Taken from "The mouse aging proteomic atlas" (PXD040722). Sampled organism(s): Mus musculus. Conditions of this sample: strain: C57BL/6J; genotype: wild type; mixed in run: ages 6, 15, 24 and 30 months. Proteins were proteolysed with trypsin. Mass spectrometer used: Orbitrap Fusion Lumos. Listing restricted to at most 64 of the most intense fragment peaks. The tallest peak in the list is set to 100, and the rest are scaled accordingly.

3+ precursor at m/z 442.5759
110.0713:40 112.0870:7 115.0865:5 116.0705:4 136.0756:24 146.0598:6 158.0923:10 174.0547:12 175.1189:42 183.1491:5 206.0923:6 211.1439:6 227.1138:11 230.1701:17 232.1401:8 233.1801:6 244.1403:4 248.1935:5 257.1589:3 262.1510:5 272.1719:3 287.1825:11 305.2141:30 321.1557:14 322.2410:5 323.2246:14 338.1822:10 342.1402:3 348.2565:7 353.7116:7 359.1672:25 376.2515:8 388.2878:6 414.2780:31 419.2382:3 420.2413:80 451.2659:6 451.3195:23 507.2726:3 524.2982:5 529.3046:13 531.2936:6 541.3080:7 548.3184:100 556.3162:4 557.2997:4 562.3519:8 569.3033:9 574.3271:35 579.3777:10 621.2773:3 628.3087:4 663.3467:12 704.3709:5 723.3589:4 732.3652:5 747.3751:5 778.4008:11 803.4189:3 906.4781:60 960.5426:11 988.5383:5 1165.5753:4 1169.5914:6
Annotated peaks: 175.1189: y1 +R, 338.1822: y2 +Y, 451.2659: y3 +L, 548.3184: y4 +P, 663.3467: y5 +D, 906.4781: y7 +SR, 420.2413: b1 +[+304.2071]-D, 507.2726: b2 +S, 778.4008: b4 +RD, 988.5383: b6 +PL, 158.0923: y1-NH3, 321.1557: y2-NH3, 531.2936: y4-NH3, 960.5426: a6, 183.1491: int(PL-CO), 211.1439: int(PL), 244.1403: int(SR), 359.1672: int(SRD), 112.0870: imm. R-NH3, 136.0756: imm. Y, 305.2141: cleaved tag
Candidate peptides: {"[+304.2071]-DSRDPLYR": "near certain, 99%"}
Modifications: a TMTpro tag on the N-terminus
Theoretical neutral mass: 1324.7060 Da
Intensity explained: 55%
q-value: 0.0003
Source protein: Nuclear receptor coactivator 5 (Ncoa5, Q91W39)
Protein positions: 115-122